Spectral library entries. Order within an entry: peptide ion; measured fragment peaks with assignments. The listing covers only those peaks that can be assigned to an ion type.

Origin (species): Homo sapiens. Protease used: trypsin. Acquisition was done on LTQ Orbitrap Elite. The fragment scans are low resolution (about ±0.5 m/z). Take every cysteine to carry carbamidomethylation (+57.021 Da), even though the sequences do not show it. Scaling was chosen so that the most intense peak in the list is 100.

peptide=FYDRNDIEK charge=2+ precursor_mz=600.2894
276.09	10	y2
311.20	3	b2
387.76	21	y6++
389.19	40	y3
390.15	9	y3 iso1
426.20	6	b3
486.35	3	y4-H2O
527.04	13	y8++
582.45	21	b4
591.03	33	p-H2O++
618.34	4	y5
696.33	4	b5
774.49	14	y6
775.39	7	y6 iso1
811.36	100	b6
812.33	34	b6 iso1
872.48	4	y7-NH3
889.45	11	y7
890.46	5	y7 iso1
906.40	5	b7-H2O
924.45	60	b7
925.45	20	b7 iso1
1036.54	4	b8-NH3
1053.49	73	b8
1054.52	45	b8 iso1
Confidence in the match: 99%